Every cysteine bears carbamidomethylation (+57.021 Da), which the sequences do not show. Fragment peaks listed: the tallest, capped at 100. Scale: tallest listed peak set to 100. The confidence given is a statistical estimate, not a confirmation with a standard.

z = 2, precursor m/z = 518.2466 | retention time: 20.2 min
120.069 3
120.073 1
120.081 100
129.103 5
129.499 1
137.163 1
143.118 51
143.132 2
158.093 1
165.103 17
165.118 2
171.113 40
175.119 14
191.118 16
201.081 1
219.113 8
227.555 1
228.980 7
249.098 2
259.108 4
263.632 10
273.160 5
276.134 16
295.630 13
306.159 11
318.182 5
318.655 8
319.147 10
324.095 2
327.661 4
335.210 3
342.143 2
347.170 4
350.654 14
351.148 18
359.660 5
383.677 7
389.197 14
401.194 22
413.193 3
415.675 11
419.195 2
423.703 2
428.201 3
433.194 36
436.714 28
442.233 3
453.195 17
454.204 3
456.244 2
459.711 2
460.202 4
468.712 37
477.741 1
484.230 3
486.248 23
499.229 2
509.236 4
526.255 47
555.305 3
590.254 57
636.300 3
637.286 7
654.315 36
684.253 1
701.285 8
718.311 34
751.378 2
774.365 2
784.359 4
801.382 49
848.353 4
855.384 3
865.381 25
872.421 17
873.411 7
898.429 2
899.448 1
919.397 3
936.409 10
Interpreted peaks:
175.12 → y1 +R
306.16 → y2 +M
453.20 → y3 +M[Oxidation]
590.25 → y4 +H
295.63 → y4++
718.31 → y5 +Q
359.66 → y5++
865.38 → y6 +F
433.19 → y6++
468.71 → y7++ +A
171.11 → b2 +VA
318.18 → b3 +F
158.09 → y1-NH3
389.20 → y3-CH4SO
526.26 → y4-CH4SO
263.63 → y4-CH4SO++
654.32 → y5-CH4SO
701.29 → y5-NH3
327.66 → y5-CH4SO++
351.15 → y5-NH3++
801.38 → y6-CH4SO
848.35 → y6-NH3
401.19 → y6-CH4SO++
872.42 → y7-CH4SO
919.40 → y7-NH3
436.71 → y7-CH4SO++
460.20 → y7-NH3++
143.12 → a2
486.25 → parent-CH4SO++
191.12 → internal AF-CO
219.11 → internal AF
276.13 → internal FQ
347.17 → internal AFQ
413.19 → internal FQH
484.23 → internal AFQH
120.08 → imm(F)
Best match: VAFQHM[Oxidation]MR [highly likely, 95%]
Mods: oxidation on M6; Intensity explained: 82%; Bond coverage: 7 of 7; Precursor neutral mass: 1034.479 Da; Residues whose order the peaks leave open: none

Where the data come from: Proteolysis: trypsin. MS instrument: Orbitrap Exploris 480 | fragmentation: HCD.